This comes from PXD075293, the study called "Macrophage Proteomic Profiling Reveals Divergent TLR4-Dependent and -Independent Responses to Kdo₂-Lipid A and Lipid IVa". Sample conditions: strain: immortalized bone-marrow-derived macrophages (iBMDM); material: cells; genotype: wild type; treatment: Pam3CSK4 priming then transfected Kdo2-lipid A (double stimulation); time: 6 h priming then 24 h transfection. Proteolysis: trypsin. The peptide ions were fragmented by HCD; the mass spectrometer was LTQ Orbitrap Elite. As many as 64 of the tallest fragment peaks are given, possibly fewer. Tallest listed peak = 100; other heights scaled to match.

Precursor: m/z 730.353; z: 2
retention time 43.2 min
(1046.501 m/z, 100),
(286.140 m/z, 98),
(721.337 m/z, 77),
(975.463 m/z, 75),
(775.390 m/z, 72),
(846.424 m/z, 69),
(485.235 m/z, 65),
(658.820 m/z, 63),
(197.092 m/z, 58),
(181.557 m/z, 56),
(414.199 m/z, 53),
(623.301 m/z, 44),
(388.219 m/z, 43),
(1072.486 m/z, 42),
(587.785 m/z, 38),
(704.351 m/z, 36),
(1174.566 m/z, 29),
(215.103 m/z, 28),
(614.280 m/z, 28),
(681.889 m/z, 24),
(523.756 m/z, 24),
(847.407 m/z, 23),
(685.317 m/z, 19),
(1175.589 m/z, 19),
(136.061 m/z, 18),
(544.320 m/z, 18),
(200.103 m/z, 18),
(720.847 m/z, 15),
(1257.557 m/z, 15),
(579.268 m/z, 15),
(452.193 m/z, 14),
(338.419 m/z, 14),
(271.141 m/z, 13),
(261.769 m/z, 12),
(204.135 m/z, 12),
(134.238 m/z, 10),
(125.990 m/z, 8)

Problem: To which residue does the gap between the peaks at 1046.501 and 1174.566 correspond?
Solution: The gap comes to 128.065. The residue that fits is glutamine (Q), residue mass 128.059.

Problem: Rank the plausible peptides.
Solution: [+42.0106]-TAAQAEAAC[+57.0215]RPSGK
Probability: 99%

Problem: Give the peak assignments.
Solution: y2 204.14; y4 388.22; y5 544.32; y6 704.35; y7 775.39; y8 846.42; y9 975.46; y10 1046.50; y10++ 523.76; y11 1174.57; y11++ 587.79; y12++ 623.30; y13++ 658.82; b2 215.10; b3 286.14; b4 414.20; b5 485.24; b6 614.28; b7 685.32; b10 1072.49; y11-NH3++ 579.27; b2-H2O 197.09; precursor-H2O++ 721.34; int(AQ) 200.10; int(AAQ) 271.14

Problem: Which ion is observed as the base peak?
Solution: m/z 1046.501: y10, the last 10 residues (AEAACRPSGK), charge 1+.